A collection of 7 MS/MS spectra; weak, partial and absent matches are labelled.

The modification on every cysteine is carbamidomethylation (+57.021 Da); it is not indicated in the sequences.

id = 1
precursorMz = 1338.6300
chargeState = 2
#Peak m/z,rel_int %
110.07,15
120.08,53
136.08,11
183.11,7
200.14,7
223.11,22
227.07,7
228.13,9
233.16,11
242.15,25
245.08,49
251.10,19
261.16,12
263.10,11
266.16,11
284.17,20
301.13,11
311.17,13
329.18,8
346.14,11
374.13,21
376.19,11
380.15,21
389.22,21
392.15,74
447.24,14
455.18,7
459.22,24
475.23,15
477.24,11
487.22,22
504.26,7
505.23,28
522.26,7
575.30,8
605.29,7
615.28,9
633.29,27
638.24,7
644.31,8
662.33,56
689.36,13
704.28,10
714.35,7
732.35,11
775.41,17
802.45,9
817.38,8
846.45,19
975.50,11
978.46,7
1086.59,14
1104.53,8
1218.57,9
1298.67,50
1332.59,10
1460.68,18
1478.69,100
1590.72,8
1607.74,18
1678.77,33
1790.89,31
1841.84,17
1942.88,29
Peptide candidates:
- EDFLQVTYAEPYNEEAISQYHK with an M+2 precursor (confidence 0.90)
Explained peaks:
| m/z | ion |
|---|---|
| 284.17 | y2 |
| 447.24 | y3 |
| 575.30 | y4 |
| 662.33 | y5 |
| 775.41 | y6 |
| 846.45 | y7 |
| 975.50 | y8 |
| 1104.53 | y9 |
| 1218.57 | y10 |
| 1478.69 | y12 |
| 1607.74 | y13 |
| 1678.77 | y14 |
| 1841.84 | y15 |
| 1942.88 | y16 |
| 245.08 | b2 |
| 392.15 | b3 |
| 505.23 | b4 |
| 633.29 | b5 |
| 732.35 | b6 |
| 266.16 | y2-H2O |
| 644.31 | y5-H2O |
| 1460.68 | y12-H2O |
| 1590.72 | y13-NH3 |
| 227.07 | b2-H2O |
| 374.13 | b3-H2O |
| 487.22 | b4-H2O |
| 615.28 | b5-H2O |
| 714.35 | b6-H2O |
| 978.46 | b8-H2O |
| 477.24 | a4 |
| 200.14 | int. QV-CO |
| 228.13 | int. QV |
| 233.16 | int. FL-CO |
| 242.15 | int. LQ |
| 261.16 | int. FL |
| 263.10 | int. DF |
| 301.13 | int. YH |
| 311.17 | int. QVT-H2O |
| 329.18 | int. QVT |
| 376.19 | int. DFL |
| 389.22 | int. FLQ |
| 110.07 | immonium H |
| 120.08 | immonium F |
| 136.08 | immonium Y |

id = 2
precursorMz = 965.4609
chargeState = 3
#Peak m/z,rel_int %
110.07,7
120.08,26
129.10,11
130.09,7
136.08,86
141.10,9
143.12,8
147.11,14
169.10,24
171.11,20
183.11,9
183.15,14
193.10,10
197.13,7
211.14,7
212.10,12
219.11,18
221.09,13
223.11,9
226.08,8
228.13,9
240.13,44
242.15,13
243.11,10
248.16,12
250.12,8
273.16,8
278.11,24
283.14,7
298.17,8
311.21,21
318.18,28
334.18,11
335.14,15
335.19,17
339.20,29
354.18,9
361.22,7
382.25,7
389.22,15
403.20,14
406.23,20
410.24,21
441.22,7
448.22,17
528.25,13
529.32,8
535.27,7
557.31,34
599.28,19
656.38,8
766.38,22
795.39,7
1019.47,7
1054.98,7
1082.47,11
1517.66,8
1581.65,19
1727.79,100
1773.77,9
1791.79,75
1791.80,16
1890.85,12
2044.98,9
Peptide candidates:
- NQSPTSTINLADPEEAVLMDPIDHER with an M+2 precursor (confidence 0.55)
- MHTKIISQNEDM(ox)RDSLESVEESATK (confidence 0.15)
Explained peaks for the first candidate:
| m/z | ion |
|---|---|
| 441.22 | y3 |
| 766.38 | y6 |
| 243.11 | b2 |
| 528.25 | b5 |
| 226.08 | b2-NH3 |
| 110.07 | immonium H |

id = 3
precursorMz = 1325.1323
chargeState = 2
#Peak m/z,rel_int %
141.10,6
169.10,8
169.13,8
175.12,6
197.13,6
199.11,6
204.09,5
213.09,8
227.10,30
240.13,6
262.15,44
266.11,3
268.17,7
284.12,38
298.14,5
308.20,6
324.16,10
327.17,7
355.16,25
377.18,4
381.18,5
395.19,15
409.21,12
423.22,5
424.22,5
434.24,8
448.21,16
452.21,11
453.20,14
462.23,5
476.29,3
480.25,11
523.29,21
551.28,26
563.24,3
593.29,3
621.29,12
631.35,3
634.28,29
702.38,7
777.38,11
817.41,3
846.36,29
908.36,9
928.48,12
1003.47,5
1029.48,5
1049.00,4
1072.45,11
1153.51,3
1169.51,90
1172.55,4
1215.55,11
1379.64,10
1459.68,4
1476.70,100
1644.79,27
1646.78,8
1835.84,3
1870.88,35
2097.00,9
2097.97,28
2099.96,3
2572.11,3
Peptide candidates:
- APDAPVPEPEPAPPLPPEPDADADSR with an M+2 precursor (confidence 0.99)
Explained peaks:
| m/z | ion |
|---|---|
| 175.12 | y1 |
| 262.15 | y2 |
| 377.18 | y3 |
| 448.21 | y4 |
| 563.24 | y5 |
| 634.28 | y6 |
| 846.36 | y8 |
| 1072.45 | y10 |
| 1169.51 | y11 |
| 1379.64 | y13 |
| 1476.70 | y14 |
| 1644.79 | y16 |
| 1870.88 | y18 |
| 1049.00 | y20++ |
| 169.10 | b2 |
| 284.12 | b3 |
| 355.16 | b4 |
| 551.28 | b6 |
| 777.38 | b8 |
| 1003.47 | b10 |
| 1459.68 | y14-NH3 |
| 266.11 | b3-H2O |
| 141.10 | a2 |
| 327.17 | a4 |
| 523.29 | a6 |
| 169.13 | int. PV-CO |
| 197.13 | int. PV |
| 199.11 | int. PE-CO |
| 213.09 | int. PD |
| 227.10 | int. PE |
| 268.17 | int. APV |
| 298.14 | int. EPA |
| 308.20 | int. PPL |
| 324.16 | int. PEP |
| 381.18 | int. PDAP |
| 395.19 | int. PEPA |
| 423.22 | int. PVPE |
| 453.20 | int. PEPE |
| 476.29 | int. PAPPL |
| 480.25 | int. PDAPV |
| 621.29 | int. PEPEPA |
| 631.35 | int. PPLPPE |

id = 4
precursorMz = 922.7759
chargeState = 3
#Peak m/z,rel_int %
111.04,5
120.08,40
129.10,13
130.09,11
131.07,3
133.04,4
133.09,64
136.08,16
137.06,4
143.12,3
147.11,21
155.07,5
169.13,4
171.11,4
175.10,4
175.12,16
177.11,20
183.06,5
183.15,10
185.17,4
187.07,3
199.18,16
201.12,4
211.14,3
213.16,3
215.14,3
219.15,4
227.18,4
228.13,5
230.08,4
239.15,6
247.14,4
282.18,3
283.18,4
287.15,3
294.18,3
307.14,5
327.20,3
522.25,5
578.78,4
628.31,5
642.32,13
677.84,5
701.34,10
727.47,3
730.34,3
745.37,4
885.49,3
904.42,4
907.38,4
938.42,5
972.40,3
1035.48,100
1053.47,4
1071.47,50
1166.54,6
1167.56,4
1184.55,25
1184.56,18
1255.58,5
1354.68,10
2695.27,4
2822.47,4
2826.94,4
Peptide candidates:
- SELGGHFEDVIVALMMPPEEYLCK with an M+2 precursor (confidence 0.90)
Explained peaks:
| m/z | ion |
|---|---|
| 147.11 | y1 |
| 307.14 | y2 |
| 938.42 | y7 |
| 1035.48 | y8 |
| 1166.54 | y9 |
| 972.40 | b9 |
| 1071.47 | b10 |
| 1184.56 | b11 |
| 642.32 | b12++ |
| 1354.68 | b13 |
| 677.84 | b13++ |
| 129.10 | y1-H2O |
| 130.09 | y1-NH3 |
| 1053.47 | b10-H2O |
| 143.12 | int. LG-CO |
| 171.11 | int. LG |
| 185.17 | int. VI-CO |
| 213.16 | int. VI |
| 228.13 | int. LGG |
| 120.08 | immonium F |
| 133.04 | immonium C(cam) |
| 136.08 | immonium Y |

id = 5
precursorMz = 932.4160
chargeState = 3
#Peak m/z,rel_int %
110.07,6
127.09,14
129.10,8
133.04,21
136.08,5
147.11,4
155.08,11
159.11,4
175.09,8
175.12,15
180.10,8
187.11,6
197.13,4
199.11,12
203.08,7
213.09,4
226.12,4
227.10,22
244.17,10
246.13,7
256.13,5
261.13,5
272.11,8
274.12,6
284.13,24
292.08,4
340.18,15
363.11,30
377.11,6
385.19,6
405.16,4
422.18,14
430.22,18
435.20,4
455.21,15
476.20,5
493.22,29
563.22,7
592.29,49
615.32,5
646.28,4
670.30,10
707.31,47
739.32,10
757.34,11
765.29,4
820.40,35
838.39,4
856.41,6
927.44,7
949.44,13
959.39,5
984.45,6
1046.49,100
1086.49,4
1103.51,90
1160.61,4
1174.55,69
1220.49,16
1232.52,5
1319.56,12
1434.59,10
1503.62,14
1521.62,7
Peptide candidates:
- AMCLSSDPDKDVDSVAGPELDVASCR with an M+1 precursor (confidence 0.99)
Explained peaks:
| m/z | ion |
|---|---|
| 175.12 | y1 |
| 422.18 | y3 |
| 493.22 | y4 |
| 592.29 | y5 |
| 707.31 | y6 |
| 820.40 | y7 |
| 949.44 | y8 |
| 1046.49 | y9 |
| 1103.51 | y10 |
| 1174.55 | y11 |
| 203.08 | b2 |
| 363.11 | b3 |
| 476.20 | b4 |
| 765.29 | b7 |
| 1220.49 | b11 |
| 1319.56 | b12 |
| 1434.59 | b13 |
| 1521.62 | b14 |
| 405.16 | y3-NH3 |
| 1086.49 | y10-NH3 |
| 1503.62 | b14-H2O |
| 175.09 | a2 |
| 127.09 | int. GP-CO |
| 155.08 | int. GP |
| 159.11 | int. SV-CO |
| 187.11 | int. SV |
| 199.11 | int. PE-CO |
| 213.09 | int. DP |
| 226.12 | int. AGP |
| 227.10 | int. PE |
| 246.13 | int. CL-CO |
| 274.12 | int. CL |
| 284.13 | int. GPE |
| 292.08 | int. MC |
| 340.18 | int. PEL |
| 455.21 | int. PELD |
| 670.30 | int. PDKDVD |
| 133.04 | immonium C(cam) |

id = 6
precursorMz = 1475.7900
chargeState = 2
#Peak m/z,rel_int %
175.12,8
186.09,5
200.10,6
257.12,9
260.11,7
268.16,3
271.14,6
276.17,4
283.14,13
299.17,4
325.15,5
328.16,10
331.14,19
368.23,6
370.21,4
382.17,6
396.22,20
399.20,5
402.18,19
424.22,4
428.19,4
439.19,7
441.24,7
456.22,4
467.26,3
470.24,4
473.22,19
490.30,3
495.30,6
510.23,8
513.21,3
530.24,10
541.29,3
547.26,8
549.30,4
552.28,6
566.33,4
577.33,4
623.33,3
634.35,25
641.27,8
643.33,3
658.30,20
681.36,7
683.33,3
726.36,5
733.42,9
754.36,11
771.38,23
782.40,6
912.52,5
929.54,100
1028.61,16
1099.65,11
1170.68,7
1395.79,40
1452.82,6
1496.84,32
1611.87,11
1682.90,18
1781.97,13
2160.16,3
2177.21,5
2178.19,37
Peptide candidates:
- AMQAAGQIPANIVADTPQAAVPVVGSTITR with an M+3 precursor (confidence 0.60)
- AMQAAGQIPAN(deam)IVADTPQAAVPVVGSTITR with an M+2 precursor (confidence 0.40)
Explained peaks for the first candidate:
| m/z | ion |
|---|---|
| 175.12 | y1 |
| 276.17 | y2 |
| 490.30 | y4 |
| 577.33 | y5 |
| 634.35 | y6 |
| 733.42 | y7 |
| 929.54 | y9 |
| 1028.61 | y10 |
| 1099.65 | y11 |
| 1170.68 | y12 |
| 1395.79 | y14 |
| 1496.84 | y15 |
| 1611.87 | y16 |
| 1682.90 | y17 |
| 1781.97 | y18 |
| 331.14 | b3 |
| 402.18 | b4 |
| 473.22 | b5 |
| 530.24 | b6 |
| 658.30 | b7 |
| 771.38 | b8 |
| 912.52 | y9-NH3 |
| 2160.16 | y22-NH3 |
| 513.21 | b6-NH3 |
| 641.27 | b7-NH3 |
| 754.36 | b8-NH3 |
| 186.09 | int. GQ |
| 200.10 | int. QA |
| 257.12 | int. AGQ |
| 260.11 | int. MQ |
| 268.16 | int. AVP |
| 271.14 | int. QAA |
| 283.14 | int. PAN |
| 299.17 | int. GQI |
| 328.16 | int. QAAG |
| 370.21 | int. AGQI |
| 396.22 | int. GQIP |
| 566.33 | int. PANIVA |

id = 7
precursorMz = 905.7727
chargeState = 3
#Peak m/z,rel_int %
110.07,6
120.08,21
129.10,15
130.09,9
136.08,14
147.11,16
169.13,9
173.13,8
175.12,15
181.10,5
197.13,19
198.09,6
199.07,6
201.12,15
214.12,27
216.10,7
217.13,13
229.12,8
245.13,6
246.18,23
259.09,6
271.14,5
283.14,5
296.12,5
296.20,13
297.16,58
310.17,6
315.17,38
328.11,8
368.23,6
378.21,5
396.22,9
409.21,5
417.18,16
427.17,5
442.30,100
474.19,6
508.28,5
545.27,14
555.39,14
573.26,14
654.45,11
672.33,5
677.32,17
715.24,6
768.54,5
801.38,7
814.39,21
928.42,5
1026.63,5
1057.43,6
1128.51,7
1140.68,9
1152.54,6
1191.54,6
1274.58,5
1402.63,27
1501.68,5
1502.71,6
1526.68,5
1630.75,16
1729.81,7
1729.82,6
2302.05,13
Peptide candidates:
- VNTVPFGDGVVEVGAEW(diox)IHGTEQSR (confidence 0.85)
Explained peaks:
| m/z | ion |
|---|---|
| 175.12 | y1 |
| 677.32 | y6 |
| 814.39 | y7 |
| 573.26 | y9++ |
| 1274.58 | y10 |
| 1402.63 | y12 |
| 1501.68 | y13 |
| 1630.75 | y14 |
| 1729.82 | y15 |
| 2302.05 | y21 |
| 214.12 | b2 |
| 315.17 | b3 |
| 245.13 | y2-NH3 |
| 1128.51 | y9-NH3 |
| 297.16 | b3-H2O |
| 396.22 | b4-H2O |
| 417.18 | int. PFGD |
| 474.19 | int. PFGDG |
| 110.07 | immonium H |
| 120.08 | immonium F |

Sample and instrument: The study covers Spodoptera frugiperda and Trichoplusia ni. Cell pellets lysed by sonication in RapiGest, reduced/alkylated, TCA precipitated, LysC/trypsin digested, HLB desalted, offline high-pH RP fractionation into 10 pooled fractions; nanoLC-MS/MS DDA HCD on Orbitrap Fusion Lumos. Enzymatic digestion was performed using trypsin. Charge deconvolution was applied to those fragments whose charge was readable.